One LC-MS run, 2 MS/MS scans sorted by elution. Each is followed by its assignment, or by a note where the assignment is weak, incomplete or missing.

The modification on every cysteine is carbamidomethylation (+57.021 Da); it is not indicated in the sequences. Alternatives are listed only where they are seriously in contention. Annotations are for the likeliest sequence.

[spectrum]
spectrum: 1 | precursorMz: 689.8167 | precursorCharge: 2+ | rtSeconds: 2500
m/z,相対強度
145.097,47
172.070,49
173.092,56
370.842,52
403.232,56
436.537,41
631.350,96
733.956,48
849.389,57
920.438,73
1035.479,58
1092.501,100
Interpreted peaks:
  403.23 y4
  631.35 y6 +VE
  1035.48 y9 +DAW[Dioxidation]
  1092.50 y10 +G
  173.09 b2 +AT
  145.10 a2
Assignment: ATNGDAW[Dioxidation]VEAQGK
Confidence: 85%
Runners-up: something unlisted (prob. 15%)
Modifications: dioxidation on W7
Intensity explained: 56%
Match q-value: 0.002
Source protein: Stress-70 protein, mitochondrial (BV898_08419, A0A1W0WQK3)
Order taken from the database: A1-T2, D5-W7, V8-E9, A10-K13

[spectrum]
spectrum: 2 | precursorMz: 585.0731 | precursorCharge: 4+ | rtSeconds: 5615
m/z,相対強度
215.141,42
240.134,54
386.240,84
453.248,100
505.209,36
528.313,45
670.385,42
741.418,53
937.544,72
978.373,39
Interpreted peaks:
  386.24 y4
  528.31 y6 +AA
  670.39 y8 +AA
  741.42 y9 +A
  937.54 y11 +PV
  215.14 a2
  240.13 int. AAP
  453.25 int. PAAAAA
Assignment: ELISSFGAAAPAAAAAPVAAAAAPAAK selected as M+1
Confidence: 60%
Runners-up: something unlisted (prob. 40%)

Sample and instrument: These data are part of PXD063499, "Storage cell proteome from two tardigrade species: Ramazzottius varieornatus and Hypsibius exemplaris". Organisms in this study: Ramazzottius varieornatus and Hypsibius exemplaris. Two tardigrade species with different desiccation tolerance were compared by proteomics of their isolated storage cells, aiming to identify protein differences that could explain the tolerance disparity. Storage cells were isolated from starved adult animals of each species. The sample: material: storage cells; treatment: starved 48 h. Cleavage enzyme: trypsin. Acquisition: HCD on Orbitrap Exploris 480.